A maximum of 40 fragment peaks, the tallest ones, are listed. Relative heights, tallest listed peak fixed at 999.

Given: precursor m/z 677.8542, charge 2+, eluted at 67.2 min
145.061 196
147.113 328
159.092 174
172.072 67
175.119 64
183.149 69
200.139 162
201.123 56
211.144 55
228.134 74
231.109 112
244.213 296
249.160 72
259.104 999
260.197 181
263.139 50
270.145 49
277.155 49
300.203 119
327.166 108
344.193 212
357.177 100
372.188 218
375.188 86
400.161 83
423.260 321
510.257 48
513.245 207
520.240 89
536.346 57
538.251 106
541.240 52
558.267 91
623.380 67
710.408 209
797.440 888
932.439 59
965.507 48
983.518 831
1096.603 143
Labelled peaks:
145.061 b(2)
147.113 y(1)
159.092 immonium W
172.072 int GN
200.139 int NL-CO
201.123 int SI
228.134 int NL
231.109 a(3)
249.160 int IY-CO
259.104 b(3)
260.197 y(2)
277.155 int IY
344.193 a(4)
372.188 b(4)
375.188 int SSSI
423.260 y(3)
536.346 y(4)
541.240 b(5)-NH3
558.267 b(5)
623.380 y(5)
710.408 y(6)
797.440 y(7)
932.439 b(9)
965.507 y(8)-H2O
983.518 y(8)
1096.603 y(9)
What it could be: {"SGNLWSSSIYIK": 0.99}
Modified residues: none
Elemental formula: C62H95N15O19
Share of listed intensity explained: 80%
Source protein: Uncharacterized protein (EHI_069560, C4LWP4)
Protein positions: 95-106
Organism: Entamoeba histolytica
Precursor neutral mass: 1353.694 Da
Order not shown by the fragments: S1-G2

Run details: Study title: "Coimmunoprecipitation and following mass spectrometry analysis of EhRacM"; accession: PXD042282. Species: Entamoeba histolytica HM-1:IMSS. Conditions of this sample: strain: HM-1:IMSS; material: trophozoites; genotype: empty vector (pEhEx-HA mock); treatment: DSP crosslinking; medium: BIS medium; extract: anti-HA co-immunoprecipitation eluate. Cleaved with trypsin. Source instrument: Orbitrap Fusion Lumos.